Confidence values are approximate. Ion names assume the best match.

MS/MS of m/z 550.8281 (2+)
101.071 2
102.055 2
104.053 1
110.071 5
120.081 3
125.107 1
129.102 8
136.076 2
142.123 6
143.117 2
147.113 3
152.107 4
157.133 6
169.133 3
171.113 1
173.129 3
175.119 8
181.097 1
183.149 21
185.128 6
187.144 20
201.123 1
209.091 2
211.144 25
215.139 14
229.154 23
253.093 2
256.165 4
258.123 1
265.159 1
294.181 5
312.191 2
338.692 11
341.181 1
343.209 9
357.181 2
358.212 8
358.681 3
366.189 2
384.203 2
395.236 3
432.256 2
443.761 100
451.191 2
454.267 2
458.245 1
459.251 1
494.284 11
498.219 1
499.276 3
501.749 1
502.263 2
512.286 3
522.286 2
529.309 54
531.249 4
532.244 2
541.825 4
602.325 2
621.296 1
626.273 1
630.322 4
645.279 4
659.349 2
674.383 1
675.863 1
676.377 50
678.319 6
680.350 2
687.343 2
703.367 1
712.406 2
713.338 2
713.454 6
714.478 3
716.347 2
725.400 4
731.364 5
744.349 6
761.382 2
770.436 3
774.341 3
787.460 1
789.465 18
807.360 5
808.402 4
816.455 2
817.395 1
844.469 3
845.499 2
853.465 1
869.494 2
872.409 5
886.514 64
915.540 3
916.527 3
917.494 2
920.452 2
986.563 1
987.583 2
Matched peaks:
- 175.119: y1
- 432.256: y3
- 529.309: y4
- 265.159: y4^2
- 676.377: y5
- 338.692: y5^2
- 789.465: y6
- 395.236: y6^2
- 886.514: y7
- 443.761: y7^2
- 494.284: y8^2
- 215.139: b2
- 312.191: b3
- 512.286: y4-NH3
- 659.349: y5-NH3
- 869.494: y7-NH3
- 294.181: b3-H2O
- 187.144: a2
- 541.825: precursor-H2O^2
- 183.149: PL-CO internal
- 211.144: PL internal
- 358.212: PLF internal
- 502.263: FPKE internal
- 712.406: PLFPKE internal
- 102.055: E immonium
- 120.081: F immonium
Match: LTPLFPKER
Posterior probability: 99%
Calculated mass: 1099.6390 Da | Precursor mass error: +2.4 ppm | Share of listed intensity explained: 66% | Bond coverage: 7 of 8 | Observed mass: 1099.642 Da | Stretches of unproven order: K7-E8

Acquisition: The sample under study is from Akkermansia muciniphila ATCC BAA-835. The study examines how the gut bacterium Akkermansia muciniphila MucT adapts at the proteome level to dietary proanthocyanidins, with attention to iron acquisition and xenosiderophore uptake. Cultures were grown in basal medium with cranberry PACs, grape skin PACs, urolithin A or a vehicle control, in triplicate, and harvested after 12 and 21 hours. Experimental condition: strain: MucT (ATCC BAA-835); material: cells; medium: basal medium; treatment: vehicle control; time: 21 h. Enzymatic digestion was performed using trypsin. Fragment spectra were generated by HCD and measured on Orbitrap Exploris 480.